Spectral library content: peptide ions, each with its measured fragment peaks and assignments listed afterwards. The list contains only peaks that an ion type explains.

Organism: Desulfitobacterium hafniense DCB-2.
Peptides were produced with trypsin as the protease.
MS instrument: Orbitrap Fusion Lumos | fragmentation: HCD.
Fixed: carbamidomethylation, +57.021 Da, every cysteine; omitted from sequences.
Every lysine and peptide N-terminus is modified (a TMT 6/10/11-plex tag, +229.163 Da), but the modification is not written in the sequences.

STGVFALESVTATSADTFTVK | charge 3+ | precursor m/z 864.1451
Masse 102.055 Int. 3 "imm. E"
Masse 120.081 Int. 11 "imm. F"
Masse 171.077 Int. 5 "int(TS-18)"
Masse 173.093 Int. 4 "int(TA)"
Masse 189.088 Int. 4 "int(TS)"
Masse 199.072 Int. 4 "int(ES-18)"
Masse 217.083 Int. 4 "int(ES)"
Masse 230.171 Int. 18 "cleaved tag"
Masse 243.135 Int. 6 "int(LE)"
Masse 270.146 Int. 8 "int(SVT-18)"
Masse 288.157 Int. 3 "int(SVT)"
Masse 312.157 Int. 9 "int(LES-18)"
Masse 317.203 Int. 3 "b1"
Masse 330.167 Int. 3 "int(LES)"
Masse 375.153 Int. 3 "int(TSAD)"
Masse 376.278 Int. 40 "y1"
Masse 475.274 Int. 6 "b3"
Masse 475.347 Int. 15 "y2"
Masse 546.348 Int. 7 "a4"
Masse 558.383 Int. 3 "y3-18"
Masse 574.343 Int. 38 "b4"
Masse 576.395 Int. 18 "y3"
Masse 693.417 Int. 5 "a5"
Masse 721.412 Int. 50 "b5"
Masse 723.464 Int. 13 "y4"
Masse 764.455 Int. 5 "a6"
Masse 792.449 Int. 100 "b6"
Masse 824.512 Int. 11 "y5"
Masse 877.540 Int. 3 "a7"
Masse 905.533 Int. 30 "b7"
Masse 921.529 Int. 4 "y6-18"
Masse 939.539 Int. 12 "y6"
Masse 1006.581 Int. 3 "a8"
Masse 1010.576 Int. 9 "y7"
Masse 1034.576 Int. 23 "b8"
Masse 1079.600 Int. 4 "y8-18"
Masse 1097.608 Int. 10 "y8"
Masse 1103.597 Int. 22 "b9-18"
Masse 1121.608 Int. 14 "b9"
Masse 1180.640 Int. 2 "y9-18"
Masse 1198.655 Int. 9 "y9"
Masse 1202.671 Int. 3 "b10-18"
Masse 1269.701 Int. 3 "y10"
Assignment confidence: 99%

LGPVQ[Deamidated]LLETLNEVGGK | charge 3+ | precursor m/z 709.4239
Masse 102.055 Int. 4 "imm. E"
Masse 187.144 Int. 4 "int(TL-28)"
Masse 197.128 Int. 2 "int(PV)"
Masse 199.181 Int. 3 "int(LL-28)"
Masse 215.139 Int. 6 "int(TL)"
Masse 216.098 Int. 3 "int(NE-28)"
Masse 226.082 Int. 7 "int(NE-18)"
Masse 227.176 Int. 3 "int(LL)"
Masse 228.134 Int. 3 "int(LN)"
Masse 230.170 Int. 26 "cleaved tag"
Masse 243.134 Int. 9 "int(Q[Deamidated]L)"
Masse 244.093 Int. 10 "int(NE)"
Masse 315.260 Int. 2 "a1"
Masse 326.172 Int. 10 "int(PVQ[Deamidated])"
Masse 343.255 Int. 8 "b1"
Masse 344.182 Int. 3 "int(LET)"
Masse 357.178 Int. 3 "int(LNE)"
Masse 376.277 Int. 11 "y1"
Masse 400.277 Int. 10 "b2"
Masse 433.299 Int. 19 "y2"
Masse 439.257 Int. 4 "int(PVQ[Deamidated]L)"
Masse 458.226 Int. 3 "int(ETLN)"
Masse 490.320 Int. 99 "y3"
Masse 568.404 Int. 6 "a4"
Masse 589.389 Int. 41 "y4"
Masse 596.399 Int. 15 "b4"
Masse 697.447 Int. 7 "a5"
Masse 700.421 Int. 4 "y5-18"
Masse 718.431 Int. 11 "y5"
Masse 725.441 Int. 100 "b5"
Masse 810.530 Int. 7 "a6"
Masse 815.447 Int. 6 "y6-17"
Masse 820.513 Int. 3 "b6-18"
Masse 832.475 Int. 25 "y6"
Masse 838.526 Int. 87 "b6"
Masse 923.616 Int. 3 "a7"
Masse 945.558 Int. 4 "y7"
Masse 951.610 Int. 30 "b7"
Masse 1052.659 Int. 2 "a8"
Masse 1080.653 Int. 25 "b8"
Masse 1163.690 Int. 19 "b9-18"
Masse 1181.701 Int. 8 "b9"
Masse 1276.774 Int. 3 "b10-18"
Assignment confidence: 99%

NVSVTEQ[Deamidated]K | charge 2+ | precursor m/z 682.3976
Masse 230.171 Int. 100 "cleaved tag"
Masse 316.220 Int. 21 "a1"
Masse 344.215 Int. 84 "b1"
Masse 376.277 Int. 37 "y1"
Masse 415.289 Int. 34 "a2"
Masse 443.284 Int. 43 "b2"
Masse 487.310 Int. 3 "y2-18"
Masse 502.321 Int. 7 "a3"
Masse 505.321 Int. 30 "y2"
Masse 512.305 Int. 10 "b3-18"
Masse 530.316 Int. 62 "b3"
Masse 601.390 Int. 14 "a4"
Masse 611.375 Int. 11 "b4-18"
Masse 616.354 Int. 4 "y3-18"
Masse 629.385 Int. 31 "b4"
Masse 634.364 Int. 20 "y3"
Masse 673.393 Int. 10 "precursor-18(2+)"
Masse 673.886 Int. 14 "precursor-17(2+)"
Masse 702.438 Int. 3 "a5"
Masse 712.423 Int. 4 "b5-18"
Masse 717.402 Int. 3 "y4-18"
Masse 730.433 Int. 21 "b5"
Masse 735.412 Int. 51 "y4"
Masse 831.481 Int. 6 "a6"
Masse 834.481 Int. 21 "y5"
Masse 841.466 Int. 5 "b6-18"
Masse 859.476 Int. 25 "b6"
Masse 903.503 Int. 4 "y6-18"
Masse 921.513 Int. 50 "y6"
Masse 960.524 Int. 5 "a7"
Masse 988.519 Int. 22 "b7"
Masse 1002.572 Int. 3 "y7-18"
Masse 1020.582 Int. 21 "y7"
Assignment confidence: 99%